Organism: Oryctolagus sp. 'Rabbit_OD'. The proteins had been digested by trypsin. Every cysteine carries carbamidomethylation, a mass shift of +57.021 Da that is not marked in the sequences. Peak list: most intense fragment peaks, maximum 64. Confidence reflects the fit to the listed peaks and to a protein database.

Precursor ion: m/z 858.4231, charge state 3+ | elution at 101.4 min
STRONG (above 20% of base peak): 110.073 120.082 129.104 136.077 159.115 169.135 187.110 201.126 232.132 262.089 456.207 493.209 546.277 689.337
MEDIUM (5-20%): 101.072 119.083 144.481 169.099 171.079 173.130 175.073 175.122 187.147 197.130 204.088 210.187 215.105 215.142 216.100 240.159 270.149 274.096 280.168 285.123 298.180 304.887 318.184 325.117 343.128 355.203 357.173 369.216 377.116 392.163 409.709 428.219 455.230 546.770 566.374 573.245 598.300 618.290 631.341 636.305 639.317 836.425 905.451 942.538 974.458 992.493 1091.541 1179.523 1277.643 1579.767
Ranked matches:
1) QSSGLYSLSSVVSVTSSSQPVTCNV: highly likely, 90%
Modifications: only the fixed ones
Chemical formula: C107H177N29O42S
Explained intensity: 38%
Peptide ends: one end was not made by the enzyme
Fragment assignments: 101.072 = a1; 136.077 = Imm-Y; 215.105 = y2-NH3; 216.100 = b2; 232.132 = y2; 280.168 = PVT-H2O internal; 285.123 = b3-H2O; 298.180 = PVT internal; 343.128 = b4-NH3; 392.163 = y3; 455.230 = b5-H2O; 456.207 = b5-NH3; 493.209 = y4; 618.290 = b6-H2O; 636.305 = b6; 689.337 = y6; 836.425 = b8; 905.451 = b9-H2O; 1091.541 = b11-H2O; 1277.643 = b13-H2O